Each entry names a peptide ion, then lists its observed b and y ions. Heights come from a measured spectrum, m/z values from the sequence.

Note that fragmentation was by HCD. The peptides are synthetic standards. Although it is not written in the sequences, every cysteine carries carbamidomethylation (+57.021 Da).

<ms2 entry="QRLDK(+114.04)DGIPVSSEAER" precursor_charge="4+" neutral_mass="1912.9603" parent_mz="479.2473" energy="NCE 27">
<MZ>175.119 285.167 296.140 304.162 339.656 347.521 375.199 378.212 379.872 398.251 435.725 437.717 441.905 464.236 504.241 513.278 520.778 569.304 591.273 618.838 662.354 678.305 705.870 755.416 777.374 870.443 874.427 927.464 1040.548</MZ>
<height>9 3 6 6 6 1 42 1 7 1 3 9 1 4 38 22 48 22 47 11 3 100 1 2 6 2 3 4 12</height>
<assignment>"y1" "b2" "y5 2+" "y2" "y6 2+" "b8 3+" "y3" "b5 2+" "b9 3+" "b3" "b6 2+" "y8 2+" "b11 3+" "b7 2+" "y4" "b4" "b8 2+" "b9 2+" "y5" "b10 2+" "b11 2+" "y6" "b12 2+" "b5" "y7" "b6" "y8" "b7" "b8"</assignment>
</ms2>

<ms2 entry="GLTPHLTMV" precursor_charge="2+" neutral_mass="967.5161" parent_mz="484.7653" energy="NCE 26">
<MZ>118.086 171.113 249.127 272.160 350.174 399.713 506.272 600.317 619.356 697.370 720.404 798.418 851.444</MZ>
<height>89 72 47 32 5 6 6 44 12 91 51 100 59</height>
<assignment>"y1" "b2" "y2" "b3" "y3" "y7 2+" "b5" "y5" "b6" "y6" "b7" "y7" "b8"</assignment>
</ms2>

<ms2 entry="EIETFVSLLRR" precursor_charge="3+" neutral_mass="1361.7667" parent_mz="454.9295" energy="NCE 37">
<MZ>175.119 222.656 243.134 279.198 322.714 331.220 372.248 444.304 445.782 496.306 557.388 560.827 617.369 644.420 743.489 890.557</MZ>
<height>94 2 9 8 62 6 81 10 91 100 7 91 6 32 12 3</height>
<assignment>"y1" "y3 2+" "b2" "y4 2+" "y5 2+" "y2" "y6 2+" "y3" "y7 2+" "y8 2+" "y4" "y9 2+" "y10 2+" "y5" "y6" "y7"</assignment>
</ms2>

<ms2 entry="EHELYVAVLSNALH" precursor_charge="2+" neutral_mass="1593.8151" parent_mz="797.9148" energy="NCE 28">
<MZ>156.077 267.109 269.161 340.198 396.151 454.241 509.235 541.273 654.357 663.838 672.299 753.425 771.367 824.462 842.404 923.531 941.473 1054.557 1086.594 1199.678</MZ>
<height>81 96 22 10 100 10 45 31 25 33 25 30 28 48 19 35 23 8 26 12</height>
<assignment>"y1" "b2" "y2" "y3" "b3" "y4" "b4" "y5" "y6" "b12 2+" "b5" "y7" "b6" "y8" "b7" "y9" "b8" "b9" "y10" "y11"</assignment>
</ms2>

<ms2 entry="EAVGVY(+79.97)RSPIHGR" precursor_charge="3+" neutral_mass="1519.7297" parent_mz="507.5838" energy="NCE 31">
<MZ>175.119 185.103 201.087 232.140 369.199 482.283 533.253 579.336 582.787 611.298 660.832 666.368 696.351</MZ>
<height>3 3 10 3 9 2 21 3 11 100 26 2 4</height>
<assignment>"y1" "y3 2+" "b2" "y2" "y3" "y4" "y8 2+" "y5" "y9 2+" "y10 2+" "y11 2+" "y6" "y12 2+"</assignment>
</ms2>

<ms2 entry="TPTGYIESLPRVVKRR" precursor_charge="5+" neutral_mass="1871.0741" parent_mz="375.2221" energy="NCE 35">
<MZ>175.119 199.108 279.695 300.155 304.207 329.230 331.220 341.901 357.177 370.912 407.280 413.926 451.621 455.806 459.315 512.349 520.240 555.865 558.383 620.386 633.324 657.452 676.928</MZ>
<height>97 25 3 7 30 5 3 10 53 77 3 100 5 50 7 12 32 37 2 22 3 3 3</height>
<assignment>"y1" "b2" "y4 2+" "b3" "y7 3+" "y5 2+" "y2" "y8 3+" "b4" "y9 3+" "y6 2+" "y10 3+" "y11 3+" "y7 2+" "y3" "y8 2+" "b5" "y9 2+" "y4" "y10 2+" "b6" "y5" "y11 2+"</assignment>
</ms2>

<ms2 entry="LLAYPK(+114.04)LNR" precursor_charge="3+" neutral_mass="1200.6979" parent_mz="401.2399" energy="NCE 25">
<MZ>175.119 227.175 289.162 298.213 322.696 371.222 402.246 452.754 461.276 488.272 544.814 644.384 741.437 904.500 975.537</MZ>
<height>2 14 7 7 1 100 13 17 2 4 3 5 42 3 1</height>
<assignment>"y1" "b2" "y2" "b3" "y4 2+" "y5 2+" "y3" "y6 2+" "b4" "y7 2+" "y8 2+" "y4" "y5" "y6" "y7"</assignment>
</ms2>

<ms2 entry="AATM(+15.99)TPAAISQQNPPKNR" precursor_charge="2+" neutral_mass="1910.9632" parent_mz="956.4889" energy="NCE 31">
<MZ>175.119 244.129 289.162 391.165 492.212 514.310 611.362 710.886 725.405 731.339 844.423 853.464 885.452 1068.554 1181.639 1252.676 1323.713 1420.766 1521.813</MZ>
<height>7 12 8 5 7 9 57 32 14 6 8 11 9 48 22 21 8 100 11</height>
<assignment>"y1" "b3" "y2" "b4" "b5" "y4" "y5" "y13 2+" "y6" "b8" "b9" "y7" "y16 2+" "y9" "y10" "y11" "y12" "y13" "y14"</assignment>
</ms2>

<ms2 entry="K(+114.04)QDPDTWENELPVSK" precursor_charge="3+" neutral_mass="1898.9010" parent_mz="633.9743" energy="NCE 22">
<MZ>147.113 234.145 371.204 393.721 400.183 430.266 458.243 486.231 493.222 543.350 551.282 557.744 601.806 614.765 672.393 679.286 698.310 707.846 735.828 786.436 799.358 829.389 833.889 915.478 985.437 1101.557 1114.480</MZ>
<height>15 14 13 13 11 89 14 18 30 47 27 40 7 11 29 37 22 15 21 100 84 7 8 62 45 8 19</height>
<assignment>"y1" "y2" "b2" "y7 2+" "b6 2+" "y4" "y8 2+" "b3" "b7 2+" "y5" "y9 2+" "b8 2+" "y10 2+" "b9 2+" "y6" "b10 2+" "b5" "y12 2+" "b11 2+" "y7" "b6" "y14 2+" "b13 2+" "y8" "b7" "y9" "b8"</assignment>
</ms2>